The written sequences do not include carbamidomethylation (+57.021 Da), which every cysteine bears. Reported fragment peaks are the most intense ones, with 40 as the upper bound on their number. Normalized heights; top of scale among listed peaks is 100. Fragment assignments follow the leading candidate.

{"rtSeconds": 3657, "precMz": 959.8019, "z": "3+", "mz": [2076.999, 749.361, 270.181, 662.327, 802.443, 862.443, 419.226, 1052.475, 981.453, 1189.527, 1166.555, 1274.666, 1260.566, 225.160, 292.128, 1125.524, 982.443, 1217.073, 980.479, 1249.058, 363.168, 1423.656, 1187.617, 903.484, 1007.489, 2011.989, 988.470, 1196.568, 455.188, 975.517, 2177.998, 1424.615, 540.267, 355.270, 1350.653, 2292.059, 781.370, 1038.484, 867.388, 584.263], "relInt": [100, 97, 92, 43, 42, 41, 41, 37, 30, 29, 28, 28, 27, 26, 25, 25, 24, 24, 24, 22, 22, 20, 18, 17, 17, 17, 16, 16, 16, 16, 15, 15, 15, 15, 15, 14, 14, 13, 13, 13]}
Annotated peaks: b3 270.181; y10 1052.475; y9 981.453; y11 1189.527; y12 1260.566; y13 1423.656; y10-CH4SO 988.470; y12-CH4SO 1196.568; int. PVEVD 540.267; y19++ 1038.484; y8 867.388
Assignment: LGVIGM(+15.99)NTPVEVDIYAHANSTNVM(+15.99)GSR
Reliability: probable
Close rivals: none
PTMs: oxidation on M6 and oxidation on M24
Error: +1.5 ppm
Source protein: Acetyl-CoA hydrolase (SMACR_09176, A0A8S8ZFY2)
Position in protein: 367-393
Protein's organism: Sordaria macrospora
Precursor neutral mass: 2876.384 Da
Order not shown by the fragments: L1-V3, I4-T8, P9-I14, S20-R27

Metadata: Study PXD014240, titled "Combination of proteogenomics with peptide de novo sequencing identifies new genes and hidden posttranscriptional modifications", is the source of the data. Organism: Sordaria macrospora. Sample conditions: strain: R19027 (wild type); genotype: wild type; genome: PRJNA391581; material: mycelium; time: 7 days; medium: BMM liquid medium; method: trypsin digestion, pH 8. Enzyme used for proteolysis: trypsin.